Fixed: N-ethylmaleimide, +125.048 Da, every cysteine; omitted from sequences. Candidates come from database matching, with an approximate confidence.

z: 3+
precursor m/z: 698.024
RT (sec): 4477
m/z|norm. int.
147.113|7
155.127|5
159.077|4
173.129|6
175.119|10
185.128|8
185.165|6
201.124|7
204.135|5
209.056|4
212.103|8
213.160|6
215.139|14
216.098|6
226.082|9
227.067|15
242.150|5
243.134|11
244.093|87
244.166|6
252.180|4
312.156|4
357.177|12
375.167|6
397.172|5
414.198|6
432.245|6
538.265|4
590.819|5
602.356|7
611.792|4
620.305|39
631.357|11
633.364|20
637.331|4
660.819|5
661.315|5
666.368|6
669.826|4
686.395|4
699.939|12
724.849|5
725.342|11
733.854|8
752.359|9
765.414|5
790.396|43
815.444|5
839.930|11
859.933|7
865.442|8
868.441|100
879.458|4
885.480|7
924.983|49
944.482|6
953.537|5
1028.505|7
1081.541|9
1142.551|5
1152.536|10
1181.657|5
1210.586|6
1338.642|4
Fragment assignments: y1 +R = 175.12, y6 = 686.40, y7 +E = 815.44, y8 +E = 944.48, y9 +H = 1081.54, y10 +E = 1210.59, y11 +Q = 1338.64, y11^2+ = 669.83, y12^2+ +Q = 733.85, y13^2+ +L = 790.40, y14^2+ +V = 839.93, y15^2+ +G = 868.44, y16^2+ +I = 924.98, b2 +DQ = 244.09, b3 +I = 357.18, b4 +G = 414.20, y11-H2O^2+ = 660.82, y11-NH3^2+ = 661.32, y12-H2O^2+ = 724.85, y12-NH3^2+ = 725.34, y15-NH3^2+ = 859.93, b2-H2O = 226.08, b2-NH3 = 227.07, b4-NH3 = 397.17, b8-NH3 = 865.44, a2 = 216.10, internal AL = 185.13, internal VL-CO = 185.17, internal VL = 213.16, internal QI = 242.15
Matches:
* DQIGVLQQEHEEQAQALR	firm
Formula: C87H142N28O32 | Monoisotopic mass: 2091.0345 Da | Explained intensity: 63% | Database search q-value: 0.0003 | Precursor neutral mass: 2091.050 Da

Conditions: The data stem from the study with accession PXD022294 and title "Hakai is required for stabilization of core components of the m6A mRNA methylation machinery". This sample is of Drosophila melanogaster origin. Experimental condition: strain: S2R+; material: cells; silac mix: Hakai knockdown (heavy) vs lacZ control knockdown (light), forward. The protease used was trypsin. Instrument and fragmentation method: Q Exactive Plus, HCD.